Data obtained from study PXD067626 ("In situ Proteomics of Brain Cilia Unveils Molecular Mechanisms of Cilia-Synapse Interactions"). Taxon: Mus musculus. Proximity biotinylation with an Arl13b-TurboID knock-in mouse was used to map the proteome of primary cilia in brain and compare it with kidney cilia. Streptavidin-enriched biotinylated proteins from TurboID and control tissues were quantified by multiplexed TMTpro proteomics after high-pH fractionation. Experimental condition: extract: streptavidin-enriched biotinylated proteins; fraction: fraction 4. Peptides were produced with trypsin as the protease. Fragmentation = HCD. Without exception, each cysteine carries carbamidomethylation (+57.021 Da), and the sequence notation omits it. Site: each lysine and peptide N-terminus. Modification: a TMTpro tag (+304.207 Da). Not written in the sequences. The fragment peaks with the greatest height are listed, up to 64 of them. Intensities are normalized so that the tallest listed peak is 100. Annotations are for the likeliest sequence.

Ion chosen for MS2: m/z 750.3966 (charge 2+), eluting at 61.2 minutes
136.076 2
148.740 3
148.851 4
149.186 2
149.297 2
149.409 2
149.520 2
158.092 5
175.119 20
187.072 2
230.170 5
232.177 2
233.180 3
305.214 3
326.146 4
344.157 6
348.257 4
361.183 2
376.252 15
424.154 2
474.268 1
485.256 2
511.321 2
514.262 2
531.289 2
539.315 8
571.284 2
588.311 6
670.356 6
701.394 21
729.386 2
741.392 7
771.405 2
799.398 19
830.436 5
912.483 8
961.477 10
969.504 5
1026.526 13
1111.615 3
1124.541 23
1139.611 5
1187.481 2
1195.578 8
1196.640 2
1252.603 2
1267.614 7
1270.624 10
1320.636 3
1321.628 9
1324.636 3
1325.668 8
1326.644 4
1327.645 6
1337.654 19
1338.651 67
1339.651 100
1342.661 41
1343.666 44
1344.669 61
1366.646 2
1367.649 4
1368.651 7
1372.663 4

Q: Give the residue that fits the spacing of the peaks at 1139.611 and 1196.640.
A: A residue mass of 57.021, that of glycine (G), matches the observed gap of 57.029.

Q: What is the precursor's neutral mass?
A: 1498.779 Da, the result of (m/z minus 1.00728) times 2.

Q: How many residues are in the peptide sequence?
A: 11 residues.

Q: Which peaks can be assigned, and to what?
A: 175.119 y1, 361.183 y3, 474.268 y4, 531.289 y5, 588.311 y6, 701.394 y7, 830.436 y8, 961.477 y9, 1124.541 y10, 376.252 b1, 539.315 b2, 670.356 b3, 799.398 b4, 912.483 b5, 969.504 b6, 1026.526 b7, 1139.611 b8, 1196.640 b9, 1325.668 b10, 158.092 y1-NH3, 344.157 y3-NH3, 514.262 y5-NH3, 571.284 y6-NH3, 348.257 a1, 511.321 a2, 771.405 a4, 1111.615 a8, 741.392 p-H2O^2, 424.154 internal YME, 136.076 immonium Y, 305.214 intact tag

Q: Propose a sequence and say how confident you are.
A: AYMELGGLGER
Confidence: high